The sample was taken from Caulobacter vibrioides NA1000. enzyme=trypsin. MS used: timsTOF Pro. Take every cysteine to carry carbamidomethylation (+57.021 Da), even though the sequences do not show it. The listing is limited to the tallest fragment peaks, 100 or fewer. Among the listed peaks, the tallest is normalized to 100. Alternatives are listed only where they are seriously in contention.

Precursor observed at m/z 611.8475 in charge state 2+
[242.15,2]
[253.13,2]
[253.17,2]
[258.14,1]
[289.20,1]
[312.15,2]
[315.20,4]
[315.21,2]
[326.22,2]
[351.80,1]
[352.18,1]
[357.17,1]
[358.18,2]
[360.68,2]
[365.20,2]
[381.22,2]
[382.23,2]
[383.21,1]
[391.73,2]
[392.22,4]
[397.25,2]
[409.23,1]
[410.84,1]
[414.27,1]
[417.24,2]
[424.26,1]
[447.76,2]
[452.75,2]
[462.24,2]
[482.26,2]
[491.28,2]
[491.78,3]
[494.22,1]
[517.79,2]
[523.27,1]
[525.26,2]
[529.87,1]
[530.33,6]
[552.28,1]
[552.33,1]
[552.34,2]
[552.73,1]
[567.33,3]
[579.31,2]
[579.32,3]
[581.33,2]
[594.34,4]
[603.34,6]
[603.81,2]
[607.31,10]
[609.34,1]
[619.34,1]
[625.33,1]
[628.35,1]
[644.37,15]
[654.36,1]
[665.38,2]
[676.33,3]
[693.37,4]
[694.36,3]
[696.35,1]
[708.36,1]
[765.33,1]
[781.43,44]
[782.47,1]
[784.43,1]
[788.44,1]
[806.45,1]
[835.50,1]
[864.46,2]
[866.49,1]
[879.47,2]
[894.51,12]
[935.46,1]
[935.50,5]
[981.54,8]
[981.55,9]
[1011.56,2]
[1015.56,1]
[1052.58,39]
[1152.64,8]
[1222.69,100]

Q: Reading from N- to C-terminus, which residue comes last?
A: R (arginine).

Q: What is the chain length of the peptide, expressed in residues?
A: 11 amino acid residues.

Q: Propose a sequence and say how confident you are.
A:
* AVASLHNLELR [very strong]

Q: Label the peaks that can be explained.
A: 242.15 b3 | 258.14 internal-VAS | 357.17 internal-NLE | 417.24 y3 | 424.26 b5-H2O | 447.76 y7++ | 491.28 y8++ | 517.79 y9-H2O++ | 530.33 y4 | 567.33 y10-H2O++ | 579.32 b6 | 603.34 p-NH3++ | 644.37 y5 | 665.38 a7 | 693.37 b7 | 781.43 y6 | 788.44 b8-H2O | 806.45 b8 | 894.51 y7 | 935.50 b9 | 981.55 y8 | 1052.58 y9 | 1222.69 p

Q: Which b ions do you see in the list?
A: b3, b6, b7, b8 and b9.

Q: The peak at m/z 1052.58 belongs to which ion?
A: What appears at m/z 1052.58 is y9, namely the last 9 residues (ASLHNLELR), charge 1+.

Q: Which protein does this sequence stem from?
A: FecR family protein (CCNA_00595, A0A0H3C798), residues 308 to 318.

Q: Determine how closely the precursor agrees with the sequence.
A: Error in ppm: -2.1 (calculated m/z 611.8488).